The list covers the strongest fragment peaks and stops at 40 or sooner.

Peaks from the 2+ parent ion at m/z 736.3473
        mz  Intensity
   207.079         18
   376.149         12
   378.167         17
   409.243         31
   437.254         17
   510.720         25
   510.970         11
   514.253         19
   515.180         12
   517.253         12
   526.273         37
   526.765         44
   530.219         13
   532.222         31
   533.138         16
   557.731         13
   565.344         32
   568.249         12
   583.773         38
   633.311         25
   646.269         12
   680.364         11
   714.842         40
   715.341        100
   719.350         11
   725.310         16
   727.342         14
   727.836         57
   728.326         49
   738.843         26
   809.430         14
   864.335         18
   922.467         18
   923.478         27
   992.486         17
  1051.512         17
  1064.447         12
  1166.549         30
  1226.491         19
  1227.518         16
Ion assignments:
- 409.243: y3
- 565.344: y4
- 680.364: y5
- 922.467: y7
- 1051.512: y8
- 1166.549: y9
- 583.773: y9^2
- 633.311: y10^2
- 207.079: b1
- 532.222: b8^2
- 1226.491: b9
- 517.253: y8-H2O^2
- 727.342: precursor-H2O^2
- 727.836: precursor-NH3^2
Proposed peptide: (carb)-YVDENQDRYVK
Assignment confidence: 85%
Modified residues: carbamylation on the N-terminus; Elemental formula: C63H94N18O23; Calculated mass: 1470.6739 Da; Mass error: +4.2 ppm; Intensity explained: 37%; Neutral mass: 1470.680 Da; Order not shown by the fragments: N5-Q6, V10-K11

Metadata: Organism of origin: Ovis aries. Proteins were cut into peptides with trypsin. The instrument was timsTOF Pro.